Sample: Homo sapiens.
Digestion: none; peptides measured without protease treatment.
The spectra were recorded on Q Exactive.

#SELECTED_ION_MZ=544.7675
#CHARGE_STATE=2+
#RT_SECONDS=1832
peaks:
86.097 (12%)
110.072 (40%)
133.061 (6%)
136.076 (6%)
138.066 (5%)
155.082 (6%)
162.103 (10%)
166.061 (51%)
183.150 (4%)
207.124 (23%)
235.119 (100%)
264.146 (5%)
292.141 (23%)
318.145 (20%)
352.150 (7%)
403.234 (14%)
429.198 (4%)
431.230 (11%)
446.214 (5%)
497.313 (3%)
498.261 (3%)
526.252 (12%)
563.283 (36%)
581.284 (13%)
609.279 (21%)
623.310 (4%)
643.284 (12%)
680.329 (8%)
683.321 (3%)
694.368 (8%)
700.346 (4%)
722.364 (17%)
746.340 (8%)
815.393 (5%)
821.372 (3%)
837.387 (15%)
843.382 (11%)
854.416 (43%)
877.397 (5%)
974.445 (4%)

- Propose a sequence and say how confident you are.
  PHPGHPGYIN (confident, 98%)

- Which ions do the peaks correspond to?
  235.119	b2
854.416	y8
110.072	immonium H
563.283	y5
207.124	a2
292.141	int. HPG
609.279	int. PGHPGY
318.145	int. PGY
837.387	y8-NH3
86.097	immonium L/I
526.252	b5
431.230	int. PGYI
843.382	b8
680.329	b7
136.076	immonium Y
155.082	int. PG
133.061	y1
815.393	a8
446.214	int. PGHPG
623.310	b6
429.198	int. HPGH
974.445	y9-NH3
700.346	y6
498.261	a5
683.321	y6-NH3